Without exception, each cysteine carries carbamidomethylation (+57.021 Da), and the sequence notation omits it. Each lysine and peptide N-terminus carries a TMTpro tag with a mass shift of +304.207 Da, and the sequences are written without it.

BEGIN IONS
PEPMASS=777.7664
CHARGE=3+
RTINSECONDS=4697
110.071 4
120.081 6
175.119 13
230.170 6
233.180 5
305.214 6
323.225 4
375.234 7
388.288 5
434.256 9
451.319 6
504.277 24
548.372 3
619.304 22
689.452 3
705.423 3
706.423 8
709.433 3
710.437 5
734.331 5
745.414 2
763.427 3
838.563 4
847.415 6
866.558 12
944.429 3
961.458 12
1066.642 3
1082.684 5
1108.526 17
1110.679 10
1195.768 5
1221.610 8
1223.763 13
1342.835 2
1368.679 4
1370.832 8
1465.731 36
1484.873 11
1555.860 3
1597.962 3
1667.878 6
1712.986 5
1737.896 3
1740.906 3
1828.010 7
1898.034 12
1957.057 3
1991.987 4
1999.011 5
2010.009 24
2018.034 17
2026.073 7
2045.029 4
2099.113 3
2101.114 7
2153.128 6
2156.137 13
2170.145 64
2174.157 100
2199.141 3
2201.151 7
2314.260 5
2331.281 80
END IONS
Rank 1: EKPFLFNLDDESIR
How sure: 0.99
Formula: C94[13C]14H169N21[15N]4O31; Calculated mass: 2330.2767 Da; Precursor error: +0.3 ppm; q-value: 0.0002; Protein's organism: Rattus norvegicus; Neutral mass: 2330.277 Da; Order not shown by the fragments: S12-I13
Fragment matches:
175.119,y1
375.234,y3
504.277,y4
619.304,y5
734.331,y6
847.415,y7
961.458,y8
1108.526,y9
1221.610,y10
1368.679,y11
1465.731,y12
1898.034,y13
434.256,b1
866.558,b2
1110.679,b4
1223.763,b5
1370.832,b6
1484.873,b7
1597.962,b8
1712.986,b9
1828.010,b10
1957.057,b11
944.429,y8-NH3
2026.073,b12-H2O
838.563,a2
1082.684,a4
1195.768,a5
1342.835,a6
2331.281,precursor
120.081,imm. F
305.214,cleaved tag

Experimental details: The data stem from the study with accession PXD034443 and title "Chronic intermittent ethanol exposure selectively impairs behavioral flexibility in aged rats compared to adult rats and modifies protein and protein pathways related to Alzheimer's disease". The specimen is from Rattus norvegicus. Sample conditions: material: hippocampus; time: aged (70 weeks old at start); tmt mix: ethanol gavage and water gavage rats; fraction: 17. The proteins had been digested by trypsin. Acquired on Q Exactive HF.